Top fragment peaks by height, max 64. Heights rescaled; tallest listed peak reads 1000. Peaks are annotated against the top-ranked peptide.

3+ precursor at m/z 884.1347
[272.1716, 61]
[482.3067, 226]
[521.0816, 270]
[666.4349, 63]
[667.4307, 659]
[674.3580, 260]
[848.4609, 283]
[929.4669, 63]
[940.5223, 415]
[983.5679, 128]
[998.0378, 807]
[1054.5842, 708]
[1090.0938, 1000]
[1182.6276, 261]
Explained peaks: 272.1716 = y2 +PR, 674.3580 = y6, 983.5679 = y9 +PLV, 848.4609 = y15^2, 940.5223 = y17^2 +LA, 998.0378 = y18^2 +D, 1054.5842 = y19^2 +L, 1090.0938 = y20^2 +A, 1182.6276 = y22^2 +GQ
First choice: ATNGQALDLAAVEREQPLVPSFAPR, fairly confident, 90%
Modified residues: none
Elemental formula: C116H188N34O37
Precursor mass error: -2.0 ppm
Share of listed intensity explained: 75%
Backbone bonds with an ion: 9 of 24
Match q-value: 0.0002
Protein: ATP-dependent RNA helicase DeaD (deaD, Q88LR1)
Species: Pseudomonas putida

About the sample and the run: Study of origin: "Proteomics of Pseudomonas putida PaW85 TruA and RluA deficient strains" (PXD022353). Species sampled: Pseudomonas putida KT2440. Sample details: strain: PaW85 (KT2440 isogenic); material: whole cells; genotype: wild type; medium: M9 glucose + casamino acids; time: mid-log phase. Proteins were subjected to digestion with trypsin. Which instrument? LTQ Orbitrap XL.